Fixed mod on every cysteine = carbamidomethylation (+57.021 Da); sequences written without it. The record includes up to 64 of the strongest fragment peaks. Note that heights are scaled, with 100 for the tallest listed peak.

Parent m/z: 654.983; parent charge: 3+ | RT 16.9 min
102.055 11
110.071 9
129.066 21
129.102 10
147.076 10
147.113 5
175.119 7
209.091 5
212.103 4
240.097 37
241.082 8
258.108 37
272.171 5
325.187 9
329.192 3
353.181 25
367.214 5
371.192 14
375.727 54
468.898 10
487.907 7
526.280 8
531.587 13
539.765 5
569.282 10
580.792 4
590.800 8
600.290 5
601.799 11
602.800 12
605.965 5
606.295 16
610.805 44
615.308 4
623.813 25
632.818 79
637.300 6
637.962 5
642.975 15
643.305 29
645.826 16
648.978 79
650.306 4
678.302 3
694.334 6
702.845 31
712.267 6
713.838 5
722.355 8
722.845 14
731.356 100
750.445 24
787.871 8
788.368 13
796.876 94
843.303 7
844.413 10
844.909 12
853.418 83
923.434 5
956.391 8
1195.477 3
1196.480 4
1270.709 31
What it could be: {"EQLMGHSEWDHKRGPR": "very high, 99%"}
PTMs: none
Elemental formula: C83H127N29O25S
Share of listed intensity explained: 63%
Bond coverage: 10 of 15
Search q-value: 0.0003
Protein match: cGMP-inhibited 3',5'-cyclic phosphodiesterase 3A (PDE3A, Q14432)
Residues: 319-334
Species: Homo sapiens
What each peak is:
  175.119 y1
  272.171 y2
  329.192 y3
  750.445 y6
  375.727 y6²⁺
  526.280 y8²⁺
  590.800 y9²⁺
  702.845 y11²⁺
  731.356 y12²⁺
  796.876 y13²⁺
  531.587 y13³⁺
  853.418 y14²⁺
  569.282 y14³⁺
  258.108 b2
  371.192 b3
  367.214 y6-NH3²⁺
  694.334 y11-NH3²⁺
  722.355 y12-H2O²⁺
  722.845 y12-NH3²⁺
  787.871 y13-H2O²⁺
  788.368 y13-NH3²⁺
  844.413 y14-H2O²⁺
  844.909 y14-NH3²⁺
  240.097 b2-H2O
  241.082 b2-NH3
  353.181 b3-H2O
  678.302 b6-H2O
  1195.477 b10-H2O
  102.055 a1
  648.978 prec-H2O³⁺
  110.071 imm(H)

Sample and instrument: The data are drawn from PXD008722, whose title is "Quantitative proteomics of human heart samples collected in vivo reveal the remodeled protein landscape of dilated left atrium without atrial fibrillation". This one is from Homo sapiens. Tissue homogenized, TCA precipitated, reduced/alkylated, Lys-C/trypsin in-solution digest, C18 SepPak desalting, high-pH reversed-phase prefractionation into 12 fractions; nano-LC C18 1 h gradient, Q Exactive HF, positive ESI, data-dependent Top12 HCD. Recorded for this sample: material: right atrium biopsy; clinical group: mitral valve regurgitation; fraction: 4. The protease here was trypsin. The spectra were recorded with HCD fragmentation.